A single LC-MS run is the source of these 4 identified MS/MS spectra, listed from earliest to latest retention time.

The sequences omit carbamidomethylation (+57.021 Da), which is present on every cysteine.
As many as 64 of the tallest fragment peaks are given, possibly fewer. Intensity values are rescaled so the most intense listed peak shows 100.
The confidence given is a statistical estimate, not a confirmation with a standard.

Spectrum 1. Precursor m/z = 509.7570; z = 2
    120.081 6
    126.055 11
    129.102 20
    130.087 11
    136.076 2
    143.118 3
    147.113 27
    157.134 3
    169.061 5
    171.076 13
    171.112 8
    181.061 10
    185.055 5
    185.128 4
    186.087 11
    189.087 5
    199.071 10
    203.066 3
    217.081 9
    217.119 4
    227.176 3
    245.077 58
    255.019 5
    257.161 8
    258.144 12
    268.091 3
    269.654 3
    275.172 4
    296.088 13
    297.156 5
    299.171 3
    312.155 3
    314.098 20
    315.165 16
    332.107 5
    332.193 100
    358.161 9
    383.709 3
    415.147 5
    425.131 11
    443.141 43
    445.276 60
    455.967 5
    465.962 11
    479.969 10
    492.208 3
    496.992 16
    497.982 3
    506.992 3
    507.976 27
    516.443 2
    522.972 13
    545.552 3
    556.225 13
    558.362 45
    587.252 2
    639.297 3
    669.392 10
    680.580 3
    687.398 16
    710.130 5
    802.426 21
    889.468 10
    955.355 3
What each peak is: 147.113: y1 +K, 275.172: y2 +Q, 332.193: y3 +G, 445.276: y4 +I, 558.362: y5 +L, 687.398: y6 +E, 802.426: y7 +D, 889.468: y8 +S, 217.081: b2 +ES, 332.107: b3 +D, 129.102: y1-H2O, 130.087: y1-NH3, 257.161: y2-H2O, 258.144: y2-NH3, 315.165: y3-NH3, 669.392: y6-H2O, 199.071: b2-H2O, 314.098: b3-H2O, 443.141: b4-H2O, 556.225: b5-H2O, 189.087: a2, 143.118: int. IG-CO, 171.112: int. IG, 185.055: int. SD-H2O, 186.087: int. GQ, 203.066: int. SD, 227.176: int. LI, 245.077: int. DE, 299.171: int. IGQ, 358.161: int. DEL
Proposed peptide: ESDELIGQK (confidence 0.99)
Monoisotopic mass: 1017.4979 Da; Bonds covered: 8 of 8; Protein: Triosephosphate isomerase (TPI1, P60174); Precursor neutral mass: 1017.499 Da

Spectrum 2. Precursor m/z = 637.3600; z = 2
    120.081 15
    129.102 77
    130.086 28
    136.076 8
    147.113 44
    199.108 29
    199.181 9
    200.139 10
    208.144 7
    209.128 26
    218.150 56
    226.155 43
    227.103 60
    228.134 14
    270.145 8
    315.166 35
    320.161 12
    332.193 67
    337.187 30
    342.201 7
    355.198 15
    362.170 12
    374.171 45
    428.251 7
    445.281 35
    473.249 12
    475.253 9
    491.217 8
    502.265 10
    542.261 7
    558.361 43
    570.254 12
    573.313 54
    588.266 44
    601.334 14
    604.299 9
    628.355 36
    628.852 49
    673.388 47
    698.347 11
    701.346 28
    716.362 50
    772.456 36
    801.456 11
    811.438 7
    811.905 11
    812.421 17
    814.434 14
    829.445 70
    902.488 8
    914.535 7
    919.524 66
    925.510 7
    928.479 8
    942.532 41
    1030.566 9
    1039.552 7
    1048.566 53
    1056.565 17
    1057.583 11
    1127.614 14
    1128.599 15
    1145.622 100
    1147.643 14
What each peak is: 147.113: y1 +K, 218.150: y2 +A, 332.193: y3 +N, 445.281: y4 +I, 558.361: y5 +I, 673.388: y6 +D, 772.456: y7 +V, 919.524: y8 +F, 1048.566: y9 +E, 1145.622: y10 +P, 573.313: y10^2, 226.155: b2 +KP, 355.198: b3 +E, 502.265: b4 +F, 601.334: b5 +V, 716.362: b6 +D, 829.445: b7 +I, 942.532: b8 +I, 1056.565: b9 +N, 1127.614: b10 +A, 129.102: y1-H2O, 130.086: y1-NH3, 200.139: y2-H2O, 315.166: y3-NH3, 428.251: y4-NH3, 1030.566: y9-H2O, 1128.599: y10-NH3, 208.144: b2-H2O, 209.128: b2-NH3, 337.187: b3-H2O, 698.347: b6-H2O, 811.438: b7-H2O, 812.421: b7-NH3, 925.510: b8-NH3, 1039.552: b9-NH3, 801.456: a7, 914.535: a8, 628.355: p-H2O^2, 628.852: p-NH3^2, 199.108: int. PE-CO, 227.103: int. PE, 228.134: int. IN, 342.201: int. DII, 362.170: int. FVD, 374.171: int. PEF, 475.253: int. FVDI, 491.217: int. EFVD, 588.266: int. PEFVD, 701.346: int. PEFVDI, 120.081: immonium F
Proposed peptide: KPEFVDIINAK (confidence 0.99)
Monoisotopic mass: 1272.7078 Da; Bonds covered: 10 of 10; Protein: Triosephosphate isomerase (TPI1, P60174); Precursor neutral mass: 1272.705 Da

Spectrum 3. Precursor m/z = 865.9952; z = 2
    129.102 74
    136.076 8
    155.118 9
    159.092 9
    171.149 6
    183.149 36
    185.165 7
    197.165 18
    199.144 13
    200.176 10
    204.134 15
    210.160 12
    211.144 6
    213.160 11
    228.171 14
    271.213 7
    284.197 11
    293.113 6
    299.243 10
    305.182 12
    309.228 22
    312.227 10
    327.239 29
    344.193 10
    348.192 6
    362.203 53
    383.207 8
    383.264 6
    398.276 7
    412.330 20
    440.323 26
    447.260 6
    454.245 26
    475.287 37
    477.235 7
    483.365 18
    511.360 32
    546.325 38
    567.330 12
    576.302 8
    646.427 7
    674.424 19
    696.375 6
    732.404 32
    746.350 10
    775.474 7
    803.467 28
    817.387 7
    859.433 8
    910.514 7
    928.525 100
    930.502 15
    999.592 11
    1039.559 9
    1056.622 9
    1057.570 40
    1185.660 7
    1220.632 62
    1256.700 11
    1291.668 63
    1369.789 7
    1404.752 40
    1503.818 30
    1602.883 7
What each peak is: 204.134: y2 +GK, 305.182: y3 +T, 362.203: y4 +G, 475.287: y5 +I, 546.325: y6 +A, 732.404: y7 +W, 928.525: y9 +PV, 1057.570: y10 +E, 1220.632: y11 +Y, 1291.668: y12 +A, 1404.752: y13 +L, 1503.818: y14 +V, 1602.883: y15 +V, 228.171: b2 +KV, 327.239: b3 +V, 440.323: b4 +L, 511.360: b5 +A, 674.424: b6 +Y, 803.467: b7 +E, 999.592: b9 +PV, 1185.660: b10 +W, 1256.700: b11 +A, 1369.789: b12 +I, 129.102: y1-H2O, 344.193: y4-H2O, 910.514: y9-H2O, 1039.559: y10-H2O, 210.160: b2-H2O, 211.144: b2-NH3, 309.228: b3-H2O, 200.176: a2, 299.243: a3, 412.330: a4, 483.365: a5, 646.427: a6, 775.474: a7, 171.149: int. VV-CO, 185.165: int. VL-CO, 199.144: int. VV, 213.160: int. VL, 284.197: int. VLA, 293.113: int. YE, 312.227: int. VVL, 348.192: int. LAY, 383.207: int. PVW, 383.264: int. VVLA, 447.260: int. VLAY, 454.245: int. PVWA, 477.235: int. LAYE, 567.330: int. PVWAI, 136.076: immonium Y, 159.092: immonium W
Proposed peptide: KVVLAYEPVWAIGTGK (confidence 0.99)
Monoisotopic mass: 1729.9767 Da; Bonds covered: 13 of 15; Protein: Triosephosphate isomerase (TPI1, P60174); Precursor neutral mass: 1729.976 Da

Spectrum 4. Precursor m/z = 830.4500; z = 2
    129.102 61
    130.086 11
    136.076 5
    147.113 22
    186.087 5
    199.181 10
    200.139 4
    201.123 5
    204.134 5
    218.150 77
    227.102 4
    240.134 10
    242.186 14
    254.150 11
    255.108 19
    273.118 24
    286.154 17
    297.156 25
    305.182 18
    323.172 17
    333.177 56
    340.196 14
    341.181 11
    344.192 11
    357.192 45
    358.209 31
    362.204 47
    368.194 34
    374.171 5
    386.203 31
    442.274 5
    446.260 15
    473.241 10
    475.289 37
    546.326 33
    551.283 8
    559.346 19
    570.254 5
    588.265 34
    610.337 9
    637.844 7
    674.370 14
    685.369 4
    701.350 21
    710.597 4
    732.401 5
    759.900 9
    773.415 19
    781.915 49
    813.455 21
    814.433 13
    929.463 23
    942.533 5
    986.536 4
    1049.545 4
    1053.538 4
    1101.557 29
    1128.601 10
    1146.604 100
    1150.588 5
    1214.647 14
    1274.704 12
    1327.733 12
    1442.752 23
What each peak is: 147.113: y1 +K, 218.150: y2 +A, 333.177: y3 +N[+0.9840], 446.260: y4 +I, 559.346: y5 +I, 674.370: y6 +D, 1049.545: y9 +EFV, 1146.604: y10 +P, 1274.704: y11 +K, 637.844: y11^2, 186.087: b3 +GGA, 273.118: b4 +S, 386.203: b5 +L, 986.536: b10, 1101.557: b11 +D, 551.283: b11^2, 1214.647: b12 +I, 1327.733: b13 +I, 1442.752: b14 +N[+0.9840], 129.102: y1-H2O, 130.086: y1-NH3, 200.139: y2-H2O, 201.123: y2-NH3, 1128.601: y10-H2O, 255.108: b4-H2O, 368.194: b5-H2O, 358.209: a5, 227.102: int. PE, 242.186: int. LK, 374.171: int. PEF, 473.241: int. PEFV, 588.265: int. PEFVD, 701.350: int. PEFVDI
Proposed peptide: GGASLKPEFVDIIN[+0.9840]AK (confidence 0.99)
Monoisotopic mass: 1658.8879 Da; Bonds covered: 11 of 15; Protein: Triosephosphate isomerase (TPI1, P60174); Precursor neutral mass: 1658.885 Da

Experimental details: Sample origin: Homo sapiens. Peptides were fragmented with HCD.